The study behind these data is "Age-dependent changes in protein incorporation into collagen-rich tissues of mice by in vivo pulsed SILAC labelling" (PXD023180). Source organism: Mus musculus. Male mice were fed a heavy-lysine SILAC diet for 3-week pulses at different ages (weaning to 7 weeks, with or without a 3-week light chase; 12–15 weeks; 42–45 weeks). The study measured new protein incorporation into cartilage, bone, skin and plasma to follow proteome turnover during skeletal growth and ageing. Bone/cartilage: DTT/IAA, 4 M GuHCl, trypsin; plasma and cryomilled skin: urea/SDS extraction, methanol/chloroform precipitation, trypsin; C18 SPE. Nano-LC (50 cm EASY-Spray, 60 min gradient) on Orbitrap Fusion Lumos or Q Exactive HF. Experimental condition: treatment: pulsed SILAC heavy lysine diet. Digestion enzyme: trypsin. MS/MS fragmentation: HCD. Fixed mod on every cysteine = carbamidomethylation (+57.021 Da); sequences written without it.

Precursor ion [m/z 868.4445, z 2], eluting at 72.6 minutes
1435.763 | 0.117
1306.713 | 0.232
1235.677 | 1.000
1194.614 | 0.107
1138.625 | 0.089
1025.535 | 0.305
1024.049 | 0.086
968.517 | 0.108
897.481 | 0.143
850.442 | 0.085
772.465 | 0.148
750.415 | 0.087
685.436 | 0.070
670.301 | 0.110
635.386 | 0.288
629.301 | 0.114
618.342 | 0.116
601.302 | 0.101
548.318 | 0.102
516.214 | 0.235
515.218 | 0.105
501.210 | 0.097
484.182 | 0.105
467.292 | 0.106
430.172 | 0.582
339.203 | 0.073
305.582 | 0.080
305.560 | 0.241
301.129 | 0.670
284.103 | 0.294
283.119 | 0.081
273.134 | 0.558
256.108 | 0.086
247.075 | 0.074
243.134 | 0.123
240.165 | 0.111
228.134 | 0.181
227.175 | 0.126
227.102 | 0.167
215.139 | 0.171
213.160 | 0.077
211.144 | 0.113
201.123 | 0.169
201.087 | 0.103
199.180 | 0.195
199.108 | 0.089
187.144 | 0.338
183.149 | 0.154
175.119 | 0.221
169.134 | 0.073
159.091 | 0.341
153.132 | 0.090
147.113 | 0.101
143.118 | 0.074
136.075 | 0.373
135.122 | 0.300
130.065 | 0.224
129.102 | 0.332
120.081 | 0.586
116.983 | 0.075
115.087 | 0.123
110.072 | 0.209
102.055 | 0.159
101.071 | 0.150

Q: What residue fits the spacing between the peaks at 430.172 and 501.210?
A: Measured gap 71.038 versus residue mass 71.037: a match to alanine (A).

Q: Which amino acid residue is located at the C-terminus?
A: R = arginine.

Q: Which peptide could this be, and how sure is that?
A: NWEAPLGAFDSFLLR
Assignment confidence: 0.99

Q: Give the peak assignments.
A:
175.12,y1
635.39,y5
750.42,y6
897.48,y7
968.52,y8
1025.54,y9
1138.63,y10
1235.68,y11
618.34,y11++
1306.71,y12
1435.76,y13
301.13,b2
430.17,b3
501.21,b4
283.12,b2-H2O
284.10,b2-NH3
484.18,b4-NH3
273.13,a2
183.15,internal-PL-CO
199.18,internal-LL-CO
201.09,internal-EA
211.14,internal-PL
227.18,internal-LL
339.20,internal-APLG
102.06,E immonium
120.08,F immonium
159.09,W immonium

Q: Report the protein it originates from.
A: Tenascin XB (Tnxb, A0A5F8MPH8), residues 3786 to 3800; number of other genes with the same peptide: 1.